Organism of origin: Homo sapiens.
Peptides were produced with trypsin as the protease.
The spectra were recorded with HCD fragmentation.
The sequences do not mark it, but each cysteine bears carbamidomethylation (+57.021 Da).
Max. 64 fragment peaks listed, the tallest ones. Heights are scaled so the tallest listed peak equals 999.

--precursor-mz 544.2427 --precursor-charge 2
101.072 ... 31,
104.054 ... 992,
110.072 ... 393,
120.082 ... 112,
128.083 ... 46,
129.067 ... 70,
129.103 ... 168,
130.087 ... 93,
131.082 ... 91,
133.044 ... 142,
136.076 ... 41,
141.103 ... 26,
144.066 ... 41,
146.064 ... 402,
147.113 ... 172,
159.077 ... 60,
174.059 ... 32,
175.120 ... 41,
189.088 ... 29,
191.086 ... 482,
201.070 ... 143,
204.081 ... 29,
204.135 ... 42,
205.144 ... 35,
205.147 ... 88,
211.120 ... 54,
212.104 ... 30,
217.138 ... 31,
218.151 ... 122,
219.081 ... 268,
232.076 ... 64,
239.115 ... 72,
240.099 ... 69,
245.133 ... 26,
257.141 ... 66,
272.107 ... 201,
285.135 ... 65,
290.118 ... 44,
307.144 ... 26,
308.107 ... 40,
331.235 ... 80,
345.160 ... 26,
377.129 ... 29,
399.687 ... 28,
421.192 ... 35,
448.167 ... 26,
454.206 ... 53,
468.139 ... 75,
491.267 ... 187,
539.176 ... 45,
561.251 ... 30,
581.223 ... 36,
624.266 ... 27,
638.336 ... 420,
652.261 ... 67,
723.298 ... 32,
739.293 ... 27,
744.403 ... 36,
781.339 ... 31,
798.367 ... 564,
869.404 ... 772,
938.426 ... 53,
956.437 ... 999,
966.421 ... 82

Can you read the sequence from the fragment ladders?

The precursor's neutral mass is 1086.471 Da, given m/z 544.2427 and charge 2+.

y ladder, starting at 19.018 for water plus a proton, read from the C-terminus:
y1 147.113: +128.095 = K
y2 218.151: +71.038 = A
y3 331.235: +113.084 = L/I
y4 491.267: +160.032 = C(+57.02)
y5 638.336: +147.069 = F
y6 798.367: +160.031 = C(+57.02)
y7 869.404: +71.037 = A
y8 956.437: +87.033 = S
What remains between the final y ion and the whole peptide (MH+)? 131.04 = M

Series: b; read from: N-terminus; start: a proton (1.007):
b2 219.081: +218.074 = possibly A + M(+15.99), or M + S
b3 290.118: +71.037 = A

So the match is MSACFCLAK, and its mass works out to 1086.466 Da. The mass differences alone cannot distinguish L from I.

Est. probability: 0.99
Marked peaks: immonium M at 104.05, immonium F at 120.08, y1-H2O+ at 129.10, y1-NH3+ at 130.09, int. SA-CO at 131.08, immonium C(cam) at 133.04, y1+ at 147.11, int. SA at 159.08, a2+ at 191.09, b2-H2O+ at 201.07, int. AC-CO at 204.08, y2+ at 218.15, b2+ at 219.08, int. AC at 232.08, b3-H2O+ at 272.11, b3+ at 290.12, int. CF at 308.11, y3+ at 331.24, int. CLA at 345.16, y6++ at 399.69, int. FCL at 421.19, int. CFC at 468.14, y4+ at 491.27, int. ACFC at 539.18, int. CFCL at 581.22, y5+ at 638.34, y6-NH3+ at 781.34, y6+ at 798.37, y7+ at 869.40, y8-H2O+ at 938.43, y8+ at 956.44